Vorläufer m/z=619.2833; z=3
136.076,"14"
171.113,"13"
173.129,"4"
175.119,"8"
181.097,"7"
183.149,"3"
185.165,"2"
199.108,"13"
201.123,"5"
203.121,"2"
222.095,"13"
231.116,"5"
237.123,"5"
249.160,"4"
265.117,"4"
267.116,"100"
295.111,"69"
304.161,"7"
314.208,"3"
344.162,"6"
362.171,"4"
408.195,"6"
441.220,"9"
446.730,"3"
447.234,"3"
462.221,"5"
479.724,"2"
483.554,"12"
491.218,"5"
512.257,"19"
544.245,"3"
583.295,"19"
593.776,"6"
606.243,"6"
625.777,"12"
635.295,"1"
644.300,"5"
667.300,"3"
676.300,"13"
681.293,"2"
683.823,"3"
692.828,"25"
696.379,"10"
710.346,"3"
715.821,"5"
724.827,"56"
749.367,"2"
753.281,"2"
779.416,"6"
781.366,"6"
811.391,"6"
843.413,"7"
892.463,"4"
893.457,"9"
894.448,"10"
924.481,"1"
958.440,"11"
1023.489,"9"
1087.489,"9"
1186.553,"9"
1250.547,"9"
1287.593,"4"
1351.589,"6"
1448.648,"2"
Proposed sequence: MYIPTYEDM(ox)LAAHER [99%]
Precursor mass error: +0.0 ppm
Matched intensity: 86%
Cleavages seen: 13 of 14
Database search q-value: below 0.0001
Taxon: Paracoccus denitrificans
Measured neutral mass: 1854.828 Da
Residues the ladder does not order: M1-Y2
Assigned peaks: 175.12 (y_1) | 304.16 (y_2) | 441.22 (y_3) | 512.26 (y_4) | 583.30 (y_5) | 696.38 (y_6) | 843.41 (y_7) | 958.44 (y_8) | 479.72 (y_8(2+)) | 1087.49 (y_9) | 544.25 (y_9(2+)) | 1250.55 (y_10) | 625.78 (y_10(2+)) | 1351.59 (y_11) | 676.30 (y_11(2+)) | 1448.65 (y_12) | 724.83 (y_12(2+)) | 483.55 (y_12(3+)) | 781.37 (y_13(2+)) | 295.11 (b_2) | 408.20 (b_3) | 779.42 (y_7-CH4SO) | 894.45 (y_8-CH4SO) | 1023.49 (y_9-CH4SO) | 1186.55 (y_10-CH4SO) | 593.78 (y_10-CH4SO(2+)) | 1287.59 (y_11-CH4SO) | 644.30 (y_11-CH4SO(2+)) | 667.30 (y_11-H2O(2+)) | 692.83 (y_12-CH4SO(2+)) | 715.82 (y_12-H2O(2+)) | 749.37 (y_13-CH4SO(2+)) | 267.12 (a_2) | 171.11 (PT-CO internal) | 181.10 (PT-H2O internal) | 199.11 (PT internal) | 237.12 (TY-CO internal) | 265.12 (TY internal) | 344.16 (PTY-H2O internal) | 362.17 (PTY internal) | 606.24 (PTYED internal) | 136.08 (imm Y)
Apparently also in the isolation window: SILITGGTGSFGK [z=2] - 201.12 (b_2) | 314.21 (b_3) | 710.35 (y_8) | 811.39 (y_9) | 924.48 (y_10)

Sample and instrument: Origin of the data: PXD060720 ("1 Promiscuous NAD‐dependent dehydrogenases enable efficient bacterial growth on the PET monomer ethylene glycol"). Organism(s): Paracoccus denitrificans SD1. Recorded for this sample: material: cells. Digestion of the proteins employed trypsin. Which instrument and fragmentation? Orbitrap Exploris 480 and HCD.